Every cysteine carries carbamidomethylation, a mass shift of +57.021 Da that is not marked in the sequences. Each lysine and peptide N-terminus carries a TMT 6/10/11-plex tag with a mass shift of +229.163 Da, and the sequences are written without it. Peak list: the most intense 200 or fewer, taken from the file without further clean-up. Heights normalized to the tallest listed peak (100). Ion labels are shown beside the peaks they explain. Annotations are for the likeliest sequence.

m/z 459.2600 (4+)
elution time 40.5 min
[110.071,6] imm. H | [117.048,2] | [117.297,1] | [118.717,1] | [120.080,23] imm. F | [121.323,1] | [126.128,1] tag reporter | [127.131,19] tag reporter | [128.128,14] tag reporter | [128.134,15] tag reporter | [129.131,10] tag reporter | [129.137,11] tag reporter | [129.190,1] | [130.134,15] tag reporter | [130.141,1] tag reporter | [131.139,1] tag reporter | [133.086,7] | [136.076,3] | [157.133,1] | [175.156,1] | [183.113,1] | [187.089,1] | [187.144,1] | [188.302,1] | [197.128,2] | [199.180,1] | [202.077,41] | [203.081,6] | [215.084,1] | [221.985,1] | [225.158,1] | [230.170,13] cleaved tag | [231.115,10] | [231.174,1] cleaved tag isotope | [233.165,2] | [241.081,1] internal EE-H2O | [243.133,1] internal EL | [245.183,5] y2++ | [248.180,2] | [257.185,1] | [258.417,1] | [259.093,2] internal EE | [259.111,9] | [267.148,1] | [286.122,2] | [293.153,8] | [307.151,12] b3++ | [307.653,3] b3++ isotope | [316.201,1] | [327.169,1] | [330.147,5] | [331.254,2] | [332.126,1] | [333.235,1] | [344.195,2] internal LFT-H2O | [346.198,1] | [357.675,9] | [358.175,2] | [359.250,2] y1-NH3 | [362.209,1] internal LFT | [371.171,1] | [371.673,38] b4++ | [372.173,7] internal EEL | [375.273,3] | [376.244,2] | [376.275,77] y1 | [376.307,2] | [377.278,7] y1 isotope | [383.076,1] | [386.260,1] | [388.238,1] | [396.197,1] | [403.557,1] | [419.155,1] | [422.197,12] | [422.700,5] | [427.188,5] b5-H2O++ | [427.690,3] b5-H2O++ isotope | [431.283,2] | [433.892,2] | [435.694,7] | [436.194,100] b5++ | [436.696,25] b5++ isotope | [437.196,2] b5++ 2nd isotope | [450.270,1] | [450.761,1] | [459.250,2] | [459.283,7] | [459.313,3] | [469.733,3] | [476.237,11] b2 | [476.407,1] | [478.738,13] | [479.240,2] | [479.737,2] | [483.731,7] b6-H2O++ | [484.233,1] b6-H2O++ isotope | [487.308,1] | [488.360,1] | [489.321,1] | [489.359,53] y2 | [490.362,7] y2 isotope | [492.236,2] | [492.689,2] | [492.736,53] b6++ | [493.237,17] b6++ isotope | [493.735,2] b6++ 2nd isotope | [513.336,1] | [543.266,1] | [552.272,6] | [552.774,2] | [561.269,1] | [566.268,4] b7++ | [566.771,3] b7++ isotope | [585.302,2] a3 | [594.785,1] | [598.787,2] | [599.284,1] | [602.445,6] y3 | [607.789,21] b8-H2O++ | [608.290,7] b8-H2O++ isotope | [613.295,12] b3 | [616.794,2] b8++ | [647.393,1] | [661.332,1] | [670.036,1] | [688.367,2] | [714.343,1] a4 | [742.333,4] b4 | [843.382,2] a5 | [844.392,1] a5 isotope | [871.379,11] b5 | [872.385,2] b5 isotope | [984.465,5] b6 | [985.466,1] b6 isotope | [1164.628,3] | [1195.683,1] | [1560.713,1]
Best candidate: MN[Deamidated]HEELFTLLK
P(correct): 95%
Mods: deamidation on N2
Molecular formula: C78[13C]8H138N16[15N]2O23S
Calculated monoisotopic mass: 1833.0112 Da
Precursor error: -0.2 ppm
Explained intensity: 73%
Bond coverage: 9 of 10
Neutral mass: 1833.011 Da
Order taken from the database: M1-N2

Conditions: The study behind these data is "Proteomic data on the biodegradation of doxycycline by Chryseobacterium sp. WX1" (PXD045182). The biological source of the sample is Chryseobacterium sp. P567. Sample conditions: strain: WX1; material: cells; time: 24 h; medium: doxycycline degradation medium. The proteins had been digested by trypsin. For these measurements the instrument was Orbitrap Exploris 480 and fragmentation was done by HCD.